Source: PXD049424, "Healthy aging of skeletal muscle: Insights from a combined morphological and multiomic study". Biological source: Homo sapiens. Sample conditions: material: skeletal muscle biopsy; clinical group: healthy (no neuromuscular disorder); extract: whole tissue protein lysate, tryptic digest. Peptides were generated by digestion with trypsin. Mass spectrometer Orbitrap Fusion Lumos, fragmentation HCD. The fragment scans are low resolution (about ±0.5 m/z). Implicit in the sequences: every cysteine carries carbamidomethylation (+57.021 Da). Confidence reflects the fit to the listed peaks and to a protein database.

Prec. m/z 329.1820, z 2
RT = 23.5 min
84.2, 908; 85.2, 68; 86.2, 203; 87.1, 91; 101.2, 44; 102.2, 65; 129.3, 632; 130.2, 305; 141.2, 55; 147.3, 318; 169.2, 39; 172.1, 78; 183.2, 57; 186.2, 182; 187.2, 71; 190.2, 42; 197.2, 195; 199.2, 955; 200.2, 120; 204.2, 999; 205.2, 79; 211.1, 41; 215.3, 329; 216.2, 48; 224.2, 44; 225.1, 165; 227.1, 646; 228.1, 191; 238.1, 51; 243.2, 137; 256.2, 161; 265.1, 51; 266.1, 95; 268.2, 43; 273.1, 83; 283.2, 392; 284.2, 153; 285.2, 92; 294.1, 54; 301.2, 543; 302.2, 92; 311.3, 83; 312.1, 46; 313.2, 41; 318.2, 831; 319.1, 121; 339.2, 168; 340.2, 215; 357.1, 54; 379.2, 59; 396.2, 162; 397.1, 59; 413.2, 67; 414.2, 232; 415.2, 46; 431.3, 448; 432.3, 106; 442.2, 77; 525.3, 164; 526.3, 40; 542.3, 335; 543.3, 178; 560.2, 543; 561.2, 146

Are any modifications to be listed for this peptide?
Yes. The peptide carries the following: formylation on S5.

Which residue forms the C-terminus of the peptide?
K, that is, lysine.

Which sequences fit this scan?
AGPLS(fo)GK (confidence 90%); or PLGEGGK (confidence 5%)
The evidence is split between these peptides.

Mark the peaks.
y_1: 147.3
y_2: 204.2
b_4: 339.2
y_2-H2O: 186.2
a_2: 101.2
b_2 or y_1-H2O: 129.3
imm L/I: 86.2

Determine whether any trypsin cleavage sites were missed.
Zero missed sites.

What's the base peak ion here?
The ion observed at m/z 204.2 is y_2. It represents the last 2 residues (GK), charge 1+.